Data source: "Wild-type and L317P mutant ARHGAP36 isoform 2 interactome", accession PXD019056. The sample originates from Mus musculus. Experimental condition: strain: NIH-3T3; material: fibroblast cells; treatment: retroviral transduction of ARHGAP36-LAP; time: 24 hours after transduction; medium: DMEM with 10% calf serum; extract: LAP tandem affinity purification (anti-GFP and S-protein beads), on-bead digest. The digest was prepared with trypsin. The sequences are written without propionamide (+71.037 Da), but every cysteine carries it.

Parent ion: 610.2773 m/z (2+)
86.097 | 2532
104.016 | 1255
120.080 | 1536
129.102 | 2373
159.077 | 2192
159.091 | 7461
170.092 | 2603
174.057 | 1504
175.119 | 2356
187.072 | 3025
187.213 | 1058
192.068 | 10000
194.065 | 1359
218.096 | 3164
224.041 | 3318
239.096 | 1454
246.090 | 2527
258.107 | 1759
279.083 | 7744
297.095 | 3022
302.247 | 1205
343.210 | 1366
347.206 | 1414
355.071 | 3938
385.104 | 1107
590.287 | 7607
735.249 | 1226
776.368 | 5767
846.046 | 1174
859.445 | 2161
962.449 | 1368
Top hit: GEAWWGADTAR - 99%
Chemical formula: C54H74N16O17
Share of listed intensity explained: 36%
From protein: ADP-ribosylation factor-like protein 10 (Arl10, Q9QXJ4)
Protein positions: 43-53
Species: Mus musculus
Observed mass: 1218.540 Da
Assignments: 159.077 is a2 | 159.091 is W immonium | 175.119 is y1 | 187.072 is b2 | 258.107 is b3 | 347.206 is y3 | 590.287 is y6 | 776.368 is y7 | 962.449 is y8